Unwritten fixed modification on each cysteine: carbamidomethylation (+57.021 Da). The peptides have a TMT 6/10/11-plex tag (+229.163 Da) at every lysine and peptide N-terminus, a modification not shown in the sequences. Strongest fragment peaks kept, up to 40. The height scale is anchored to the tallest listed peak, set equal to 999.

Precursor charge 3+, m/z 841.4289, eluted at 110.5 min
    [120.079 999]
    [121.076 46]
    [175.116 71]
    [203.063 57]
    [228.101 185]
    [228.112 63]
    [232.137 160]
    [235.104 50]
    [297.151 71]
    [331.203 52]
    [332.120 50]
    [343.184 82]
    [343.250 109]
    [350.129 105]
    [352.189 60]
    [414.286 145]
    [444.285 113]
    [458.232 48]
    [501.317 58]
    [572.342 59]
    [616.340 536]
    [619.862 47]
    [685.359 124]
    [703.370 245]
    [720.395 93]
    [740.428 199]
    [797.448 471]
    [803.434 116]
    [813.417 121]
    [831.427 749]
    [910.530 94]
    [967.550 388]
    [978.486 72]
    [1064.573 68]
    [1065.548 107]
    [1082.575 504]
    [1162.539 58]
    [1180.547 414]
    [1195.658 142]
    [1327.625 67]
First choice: LASDSQFSDFLDGLGPAQLVGR [almost certain, 99%]
Modified residues: only the fixed ones; Calculated mass: 2521.3016 Da; Explained intensity: 91%; Backbone bonds with an ion: 19 of 21; Precursor neutral mass: 2521.265 Da; Residues the ladder does not order: S8-D9, P16-A17
Marked peaks: 120.08 -> immonium F, 175.12 -> y1, 203.06 -> int SD, 232.14 -> y2, 235.10 -> int FS, 297.15 -> int PAQ, 331.20 -> y3, 332.12 -> int FSD-18, 343.25 -> b1, 350.13 -> int FSD, 414.29 -> b2, 444.29 -> y4, 501.32 -> b3, 572.34 -> y5, 616.34 -> b4, 685.36 -> b5-18, 703.37 -> b5, 740.43 -> y7, 797.45 -> y8, 803.43 -> a6, 813.42 -> b6-18, 831.43 -> b6, 910.53 -> y9, 967.55 -> y10, 978.49 -> b7, 1064.57 -> y11-18, 1065.55 -> y11-17, 1082.58 -> y11, 1162.54 -> b9-18, 1180.55 -> b9, 1195.66 -> y12, 1327.63 -> b10

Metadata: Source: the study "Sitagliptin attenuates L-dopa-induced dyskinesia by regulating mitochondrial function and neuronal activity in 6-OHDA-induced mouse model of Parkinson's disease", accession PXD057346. The sample was obtained from Mus musculus. Sample conditions: run type: fraction series; material: striatum; mixed conditions: vehicle + L-dopa and sitagliptin + L-dopa; fraction: fraction 05. Proteins were cut into peptides with trypsin. Fragmentation was carried out by HCD, with Orbitrap Exploris 240 as the instrument.